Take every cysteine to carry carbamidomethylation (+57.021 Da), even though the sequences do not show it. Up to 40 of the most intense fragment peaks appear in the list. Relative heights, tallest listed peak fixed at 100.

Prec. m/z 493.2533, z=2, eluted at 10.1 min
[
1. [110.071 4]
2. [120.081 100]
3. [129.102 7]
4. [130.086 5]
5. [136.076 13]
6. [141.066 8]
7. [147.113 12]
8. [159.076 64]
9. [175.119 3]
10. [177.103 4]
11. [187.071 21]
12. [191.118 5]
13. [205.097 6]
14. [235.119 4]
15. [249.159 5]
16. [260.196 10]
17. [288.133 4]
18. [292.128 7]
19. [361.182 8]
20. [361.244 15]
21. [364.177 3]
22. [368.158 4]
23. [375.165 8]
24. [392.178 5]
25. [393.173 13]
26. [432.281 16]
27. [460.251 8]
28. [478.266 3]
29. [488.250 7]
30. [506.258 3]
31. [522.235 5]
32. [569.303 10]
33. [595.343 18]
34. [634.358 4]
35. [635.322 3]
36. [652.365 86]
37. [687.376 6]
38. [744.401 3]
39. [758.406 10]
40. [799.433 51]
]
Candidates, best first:
* DAFGYATLK, probability 99%
Theoretical neutral mass: 984.4916 Da | Share of listed intensity explained: 79% | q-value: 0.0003 | Observed mass: 984.492 Da | Order not fixed by the main ion series: D1-A2
Fragment annotation:
immonium F: 120.081
y1-H2O: 129.102
y1-NH3: 130.086
immonium Y: 136.076
y1: 147.113
a2: 159.076
internal-FG-CO: 177.103
b2: 187.071
internal-FG: 205.097
y2: 260.196
internal-GYA: 292.128
y3: 361.244
internal-FGY: 368.158
internal-GYAT: 393.173
y4: 432.281
y5: 595.343
y6-H2O: 634.358
y6: 652.365
y7: 799.433

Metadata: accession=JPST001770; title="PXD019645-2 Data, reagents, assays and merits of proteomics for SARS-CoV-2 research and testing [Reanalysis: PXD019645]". Digestion was done with trypsin. Spectrometer: Orbitrap Fusion Lumos.